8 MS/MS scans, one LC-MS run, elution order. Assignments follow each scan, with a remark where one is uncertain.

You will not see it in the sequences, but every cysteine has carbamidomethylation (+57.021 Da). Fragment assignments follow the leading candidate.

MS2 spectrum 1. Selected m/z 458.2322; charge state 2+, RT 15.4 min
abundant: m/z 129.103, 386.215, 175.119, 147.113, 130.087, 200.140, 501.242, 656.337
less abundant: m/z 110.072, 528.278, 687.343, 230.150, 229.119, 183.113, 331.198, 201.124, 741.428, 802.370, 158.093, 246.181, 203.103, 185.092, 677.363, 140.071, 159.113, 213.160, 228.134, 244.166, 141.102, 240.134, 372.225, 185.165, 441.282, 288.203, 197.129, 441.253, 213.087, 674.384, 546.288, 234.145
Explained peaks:
  175.12 y(1)
  386.22 y(4)
  501.24 y(5)
  687.34 y(7)
  802.37 y(8)
  229.12 b(2)
  158.09 y(1)-NH3
  201.12 a(2)
Possible sequences:
* LDSVDGPGR: 0.99
Formula: C37H62N12O15
Calculated mass: 914.4458 Da

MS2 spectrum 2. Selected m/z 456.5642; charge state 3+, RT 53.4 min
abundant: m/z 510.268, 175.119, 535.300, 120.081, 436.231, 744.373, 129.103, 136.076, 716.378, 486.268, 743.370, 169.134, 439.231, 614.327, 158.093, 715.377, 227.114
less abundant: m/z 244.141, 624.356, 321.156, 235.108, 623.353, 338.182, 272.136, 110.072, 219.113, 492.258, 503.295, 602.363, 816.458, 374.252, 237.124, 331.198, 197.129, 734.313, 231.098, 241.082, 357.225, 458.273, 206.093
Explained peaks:
  175.12 y(1)
  436.23 y(3)
  535.30 y(4)
  734.31 b(6)
  158.09 y(1)-NH3
  272.14 y(2)-NH3
  235.11 a(2)
  120.08 imm. F
Possible sequences:
* DFKDNNVVFNR: 0.90
Formula: C60H90N18O19
Calculated mass: 1366.6630 Da
Looks chimeric with: SRLEQEIATYR/3 at m/z 455.91, with b(2) 244.14, y(2) 338.18, b(3) 357.23, y(3) 439.23, b(4) 486.27, y(4) 510.27, b(5) 614.33, y(5) 623.35, b(6) 743.37

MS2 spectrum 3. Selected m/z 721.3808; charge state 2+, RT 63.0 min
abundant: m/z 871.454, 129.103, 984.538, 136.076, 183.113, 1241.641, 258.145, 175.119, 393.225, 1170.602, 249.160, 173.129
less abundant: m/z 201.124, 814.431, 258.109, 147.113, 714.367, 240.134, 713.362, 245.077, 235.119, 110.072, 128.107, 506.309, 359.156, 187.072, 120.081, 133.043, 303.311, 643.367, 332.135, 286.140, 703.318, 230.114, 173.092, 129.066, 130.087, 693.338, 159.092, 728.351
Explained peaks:
  175.12 y(1)
  393.23 y(3)
  506.31 y(4)
  643.37 y(5)
  814.43 y(7)
  871.45 y(8)
  984.54 y(9)
  1170.60 y(11)
  1241.64 y(12)
  201.12 b(2)
  183.11 b(2)-H2O
  173.13 a(2)
  129.07 AG internal
  173.09 TA internal
  187.07 GE internal
  230.11 TAG internal
  258.11 AGE internal
  359.16 TAGE internal
  110.07 imm. H
  120.08 imm. F
Possible sequences:
* VTAGELGGNHLAFR: 0.99
Formula: C63H100N20O19
Calculated mass: 1440.7474 Da

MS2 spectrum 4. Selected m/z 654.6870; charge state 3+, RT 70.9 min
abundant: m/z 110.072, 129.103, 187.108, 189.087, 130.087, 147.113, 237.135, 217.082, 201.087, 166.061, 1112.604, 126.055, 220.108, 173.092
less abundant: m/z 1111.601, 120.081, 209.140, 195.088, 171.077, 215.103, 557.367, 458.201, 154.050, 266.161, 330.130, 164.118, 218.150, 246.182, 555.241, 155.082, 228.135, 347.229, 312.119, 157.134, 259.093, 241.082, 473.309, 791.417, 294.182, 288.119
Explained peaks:
  147.11 y(1)
  246.18 y(2)
  473.31 y(4)
  215.10 b(2)
  129.10 y(1)-H2O
  130.09 y(1)-NH3
  187.11 a(2)
  110.07 imm. H
Possible sequences:
* DVVQGHLQQVQQEVQVK: 0.90
Formula: C84H140N26O28
Calculated mass: 1961.0330 Da

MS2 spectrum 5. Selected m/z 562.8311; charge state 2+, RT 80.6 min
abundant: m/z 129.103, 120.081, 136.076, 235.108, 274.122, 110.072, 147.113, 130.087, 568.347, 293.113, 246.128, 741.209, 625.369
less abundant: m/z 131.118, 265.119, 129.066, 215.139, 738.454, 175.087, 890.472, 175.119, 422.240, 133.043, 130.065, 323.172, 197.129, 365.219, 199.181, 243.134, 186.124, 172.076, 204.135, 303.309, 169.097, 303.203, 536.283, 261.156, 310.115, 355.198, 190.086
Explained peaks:
  147.11 y(1)
  204.14 y(2)
  303.20 y(3)
  568.35 y(6)
  625.37 y(7)
  738.45 y(8)
  274.12 b(2)
  129.10 y(1)-H2O
  130.09 y(1)-NH3
  186.12 y(2)-H2O
  246.13 a(2)
  323.17 GPPA internal
  365.22 LGPP internal
  422.24 PPAVG internal
  133.04 imm. C(cam)
Possible sequences:
* ICILGPPAVGK: 0.99
Formula: C51H89N13O13S
Calculated mass: 1123.6424 Da

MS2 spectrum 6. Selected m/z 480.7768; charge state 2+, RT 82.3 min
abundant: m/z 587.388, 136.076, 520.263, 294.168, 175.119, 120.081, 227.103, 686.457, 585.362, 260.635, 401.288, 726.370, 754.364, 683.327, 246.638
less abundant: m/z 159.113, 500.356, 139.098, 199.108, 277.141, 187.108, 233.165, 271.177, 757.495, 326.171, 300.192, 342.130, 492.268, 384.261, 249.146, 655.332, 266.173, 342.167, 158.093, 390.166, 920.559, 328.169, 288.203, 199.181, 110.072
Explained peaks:
  585.36 y(5)
  683.33 b(6)-H2O
  233.17 a(2)
  120.08 imm. F
Possible sequences:
* LFDPEVLK: 0.60
Looks chimeric with: RHPEYAVSVLLR/3 at m/z 480.61, with y(1) 175.12, y(2) 288.20, b(2) 294.17, y(3) 401.29, y(4) 500.36, b(4) 520.26, y(5) 587.39, y(6) 686.46, b(6) 754.36, y(7) 757.50, y(8) 920.56

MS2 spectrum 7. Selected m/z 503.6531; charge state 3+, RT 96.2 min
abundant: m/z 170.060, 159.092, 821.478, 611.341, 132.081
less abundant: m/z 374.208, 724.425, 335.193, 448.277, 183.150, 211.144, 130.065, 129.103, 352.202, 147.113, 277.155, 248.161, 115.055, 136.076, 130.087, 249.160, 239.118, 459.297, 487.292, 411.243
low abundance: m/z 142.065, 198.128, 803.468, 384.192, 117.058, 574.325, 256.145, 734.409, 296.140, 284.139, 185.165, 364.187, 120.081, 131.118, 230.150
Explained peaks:
  147.11 y(1)
  129.10 y(1)-H2O
  130.09 y(1)-NH3
Possible sequences:
* LQVLTPQKLELVK: 0.60
Looks chimeric with: WPLYLSTK/2 at m/z 504.28, with y(2) 248.16, b(2) 284.14, y(3) 335.19, y(4) 448.28, y(5) 611.34, y(6) 724.43, y(7) 821.48

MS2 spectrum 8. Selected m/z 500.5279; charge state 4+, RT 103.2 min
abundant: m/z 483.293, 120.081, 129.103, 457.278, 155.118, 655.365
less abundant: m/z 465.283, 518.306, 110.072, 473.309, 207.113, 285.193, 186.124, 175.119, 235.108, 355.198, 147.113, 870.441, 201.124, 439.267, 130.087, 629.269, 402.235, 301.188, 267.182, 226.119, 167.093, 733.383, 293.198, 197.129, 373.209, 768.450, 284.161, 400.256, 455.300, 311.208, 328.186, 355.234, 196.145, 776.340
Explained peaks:
  147.11 y(1)
  355.23 b(3)
  483.29 b(5)
  129.10 y(1)-H2O
  130.09 y(1)-NH3
  465.28 b(5)-H2O
  455.30 a(5)
Possible sequences:
* QLLAGLDKVASDLDRQEK: 0.60

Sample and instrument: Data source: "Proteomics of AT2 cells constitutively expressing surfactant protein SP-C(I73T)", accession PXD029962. The biological source of the sample is Mus musculus. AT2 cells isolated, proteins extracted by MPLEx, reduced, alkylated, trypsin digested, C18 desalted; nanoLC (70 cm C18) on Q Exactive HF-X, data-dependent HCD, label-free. Conditions of this sample: strain: C57BL/6J; material: isolated lung alveolar type 2 cells; genotype: wild type (WT/CreERT). The proteins had been digested by trypsin. Spectra were acquired by HCD fragmentation.